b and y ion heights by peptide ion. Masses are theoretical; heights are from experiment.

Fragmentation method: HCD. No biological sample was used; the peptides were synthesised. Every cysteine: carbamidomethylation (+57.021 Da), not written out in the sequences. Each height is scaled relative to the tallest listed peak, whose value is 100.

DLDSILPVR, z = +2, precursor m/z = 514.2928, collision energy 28
BEGIN PEAKS
* 175.119 5 y1
* 229.118 41 b2
* 344.145 17 b3
* 371.240 44 y3
* 431.177 13 b4
* 484.324 67 y4
* 544.261 5 b5
* 597.408 26 y5
* 657.345 1 b6
* 684.440 50 y6
* 799.467 100 y7
END PEAKS

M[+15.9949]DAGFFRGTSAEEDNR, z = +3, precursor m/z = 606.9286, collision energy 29
BEGIN PEAKS
* 175.119 2 y1
* 263.070 26 b2
* 289.162 26 y2
* 334.107 13 b3
* 404.189 3 y3
* 533.231 8 y4
* 567.760 4 y10++
* 641.295 21 y11++
* 662.274 9 y5
* 714.829 15 y12++
* 733.311 5 y6
* 743.339 100 y13++
* 778.858 74 y14++
* 820.343 5 y7
* 836.372 38 y15++
* 841.366 28 b7
* 978.412 4 y9
END PEAKS

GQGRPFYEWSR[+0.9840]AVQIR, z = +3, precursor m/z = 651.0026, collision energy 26
BEGIN PEAKS
* 175.119 20 y1
* 186.087 8 b2
* 288.203 7 y2
* 399.210 9 b4
* 403.701 8 b7++
* 415.746 12 y7++
* 416.262 40 y3
* 468.222 24 b8++
* 508.785 9 y8++
* 515.330 40 y4
* 561.262 38 b9++
* 586.367 100 y5
* 604.778 37 b10++
* 683.320 7 b11++
* 743.452 11 y6
* 768.373 11 b13++
* 806.394 20 b7
* 830.484 41 y7
* 883.460 32 y14++
* 935.437 70 b8
* 1016.564 8 y8
* 1121.516 24 b9
END PEAKS

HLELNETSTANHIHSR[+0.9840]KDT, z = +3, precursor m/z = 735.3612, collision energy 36
BEGIN PEAKS
* 251.150 100 b2
* 363.187 46 y3
* 380.193 26 b3
* 419.209 9 b7++
* 493.277 11 b4
* 607.320 13 b5
* 674.318 19 b12++
* 684.337 5 y12++
* 730.860 6 b13++
* 736.362 21 b6
* 744.363 12 y6
* 799.382 5 y14++
* 837.410 4 b7
* 842.906 3 b15++
* 977.467 11 y17++
* 1025.490 4 b9
* 1210.570 19 b11
END PEAKS

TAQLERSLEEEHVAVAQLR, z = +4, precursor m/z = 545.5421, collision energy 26
BEGIN PEAKS
* 173.092 16 b2
* 301.151 2 b3
* 447.269 2 y8++
* 475.232 2 b12+++
* 487.299 3 y4
* 511.791 2 y9++
* 546.297 6 y14+++
* 576.312 2 y10++
* 586.367 4 y5
* 589.311 8 y15+++
* 627.006 31 y16+++
* 640.833 6 y11++
* 657.404 12 y6
* 669.692 100 y17+++
* 693.371 23 y18+++
* 697.375 2 y12++
* 712.344 2 b12++
* 740.891 2 y13++
* 756.473 3 y7
END PEAKS

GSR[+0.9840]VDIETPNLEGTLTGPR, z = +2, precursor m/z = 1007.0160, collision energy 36
BEGIN PEAKS
* 145.061 5 b2
* 175.119 2 y1
* 272.172 4 y2
* 302.146 33 b3
* 329.193 10 y3
* 401.214 4 b4
* 430.241 8 y4
* 516.241 3 b5
* 543.325 5 y5
* 577.812 2 y11++
* 629.325 1 b6
* 644.373 3 y6
* 701.394 28 y7
* 830.437 12 y8
* 943.521 6 y9
* 1057.564 5 y10
* 1154.616 100 y11
* 1255.664 41 y12
* 1384.707 42 y13
* 1497.791 13 y14
* 1612.818 18 y15
* 1711.886 4 y16
END PEAKS

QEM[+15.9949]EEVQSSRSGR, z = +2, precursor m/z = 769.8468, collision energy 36
BEGIN PEAKS
* 175.119 57 y1
* 232.140 15 y2
* 258.108 46 b2
* 319.172 53 y3
* 438.736 100 y8++
* 503.257 96 y9++
* 562.306 12 y5
* 567.779 33 y10++
* 641.296 20 y11++
* 649.338 18 y6
* 777.396 17 y7
* 876.465 35 y8
END PEAKS

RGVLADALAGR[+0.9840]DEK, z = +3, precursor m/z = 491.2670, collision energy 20
BEGIN PEAKS
* 147.113 2 y1
* 249.163 2 b5++
* 276.155 4 y2
* 303.148 2 y5++
* 306.677 4 b6++
* 313.198 1 b3
* 338.667 16 y6++
* 342.195 31 b7++
* 391.182 5 y3
* 395.209 13 y7++
* 398.737 32 b8++
* 426.282 4 b4
* 430.727 2 y8++
* 434.256 16 b9++
* 497.319 5 b5
* 548.267 4 y4
* 605.289 63 y5
* 612.346 28 b6
* 676.326 80 y6
* 683.383 100 b7
* 789.410 10 y7
* 796.468 29 b8
* 860.447 2 y8
* 867.505 2 b9
END PEAKS

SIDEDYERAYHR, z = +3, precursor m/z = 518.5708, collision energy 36
BEGIN PEAKS
* 175.119 32 y1
* 201.123 10 b2
* 312.178 4 y2
* 316.150 2 b3
* 351.693 9 y5++
* 416.215 2 y6++
* 475.241 4 y3
* 497.746 32 y7++
* 546.278 7 y4
* 555.260 13 y8++
* 619.781 32 y9++
* 677.295 100 y10++
* 733.837 3 y11++
END PEAKS

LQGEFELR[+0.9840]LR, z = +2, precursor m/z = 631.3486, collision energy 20
BEGIN PEAKS
* 175.119 7 y1
* 242.150 73 b2
* 288.203 9 y2
* 299.171 7 b3
* 428.214 14 b4
* 445.288 10 y3
* 510.777 2 y8++
* 558.372 10 y4
* 574.807 18 y9++
* 687.415 11 y5
* 704.325 4 b6
* 817.409 4 b7
* 834.483 25 y6
* 963.526 6 y7
* 974.494 3 b8
* 1020.547 100 y8
* 1087.578 3 b9
END PEAKS

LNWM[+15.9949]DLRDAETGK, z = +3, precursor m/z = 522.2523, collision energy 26
BEGIN PEAKS
* 147.113 5 y1
* 204.134 2 y2
* 228.134 21 b2
* 305.182 4 y3
* 388.698 2 y7++
* 414.214 2 b3
* 445.241 47 y8++
* 502.754 9 y9++
* 505.262 2 y5
* 576.272 16 y10++
* 669.311 100 y11++
* 676.276 4 b5
* 726.333 83 y12++
* 1004.501 1 y9
END PEAKS

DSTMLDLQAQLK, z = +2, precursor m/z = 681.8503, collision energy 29
BEGIN PEAKS
* 147.113 6 y1
* 203.066 7 b2
* 260.197 11 y2
* 304.114 34 b3
* 388.255 10 y3
* 435.154 14 b4
* 459.293 20 y4
* 464.777 2 y8++
* 548.238 7 b5
* 587.351 20 y5
* 663.265 3 b6
* 700.435 34 y6
* 815.462 94 y7
* 928.546 100 y8
* 1059.587 35 y9
* 1160.634 8 y10
END PEAKS

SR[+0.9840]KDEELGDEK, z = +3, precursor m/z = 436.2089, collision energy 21
BEGIN PEAKS
* 147.113 4 y1
* 224.606 2 y4++
* 245.124 5 b2
* 276.155 38 y2
* 281.148 19 y5++
* 309.148 4 b5++
* 373.669 16 b6++
* 391.182 5 y3
* 430.211 33 b7++
* 448.204 100 y4
* 488.246 1 b4
* 516.236 26 b9++
* 531.751 38 y9++
* 561.288 45 y5
* 610.294 4 y10++
* 617.289 3 b5
* 690.330 6 y6
* 746.332 18 b6
END PEAKS